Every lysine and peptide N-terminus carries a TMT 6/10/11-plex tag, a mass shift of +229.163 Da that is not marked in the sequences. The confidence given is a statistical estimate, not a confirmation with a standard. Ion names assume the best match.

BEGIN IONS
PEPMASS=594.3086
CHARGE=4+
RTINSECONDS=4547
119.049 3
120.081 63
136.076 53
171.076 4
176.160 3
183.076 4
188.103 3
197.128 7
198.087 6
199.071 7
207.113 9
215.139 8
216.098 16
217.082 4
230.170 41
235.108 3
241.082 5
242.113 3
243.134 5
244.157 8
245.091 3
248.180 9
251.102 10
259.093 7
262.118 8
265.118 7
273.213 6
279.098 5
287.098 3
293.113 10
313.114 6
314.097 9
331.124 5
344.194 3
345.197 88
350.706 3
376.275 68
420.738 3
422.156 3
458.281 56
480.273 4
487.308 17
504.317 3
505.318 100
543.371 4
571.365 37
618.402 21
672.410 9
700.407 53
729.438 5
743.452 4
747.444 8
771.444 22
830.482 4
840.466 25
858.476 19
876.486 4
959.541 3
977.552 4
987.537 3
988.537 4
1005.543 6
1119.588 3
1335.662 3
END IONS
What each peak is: 376.275 -> y1 +K, 505.318 -> y2 +E, 618.402 -> y3 +I, 747.444 -> y4 +E, 876.486 -> y5 +E, 345.197 -> b1 +N[Deamidated], 458.281 -> b2 +I, 571.365 -> b3 +L, 700.407 -> b4 +E, 771.444 -> b5 +A, 858.476 -> b6 +S, 1005.543 -> b7 +F, 1119.588 -> b8 +N, 1335.662 -> b10 +TD, 487.308 -> y2-H2O, 244.157 -> y2-H2O^2+, 729.438 -> y4-H2O, 840.466 -> b6-H2O, 987.537 -> b7-H2O, 543.371 -> a3, 672.410 -> a4, 743.452 -> a5, 830.482 -> a6, 977.552 -> a7, 188.103 -> NT-CO internal, 198.087 -> NT-H2O internal, 199.071 -> TD-H2O internal, 207.113 -> SF-CO internal, 215.139 -> LE-CO internal, 216.098 -> NT internal, 217.082 -> TD internal, 235.108 -> SF internal, 241.082 -> EE-H2O internal, 243.134 -> LE internal, 251.102 -> DY-CO internal, 259.093 -> EE internal, 262.118 -> FN internal, 265.118 -> YE-CO internal, 279.098 -> DY internal, 293.113 -> YE internal, 313.114 -> NTD-H2O internal, 331.124 -> NTD internal, 422.156 -> YEE internal, 120.081 -> imm(F), 136.076 -> imm(Y), 230.170 -> tag ion, 988.537 -> b7-H2O M+1
Peptide call: N[Deamidated]ILEASFNTDYEEIEK (prob. 99%)
PTMs: deamidation on N1
Elemental formula: C100[13C]8H166N20[15N]2O37
Theoretical neutral mass: 2373.1993 Da
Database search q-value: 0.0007
Order not shown by the fragments: T9-D10

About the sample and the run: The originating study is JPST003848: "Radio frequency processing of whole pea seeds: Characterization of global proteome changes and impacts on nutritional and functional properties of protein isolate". The sample was sourced from Lathyrus oleraceus subsp. oleraceus. Conditions of this sample: material: seed protein isolate. The proteins were cleaved with trypsin. How were the spectra acquired? On Q Exactive, using HCD.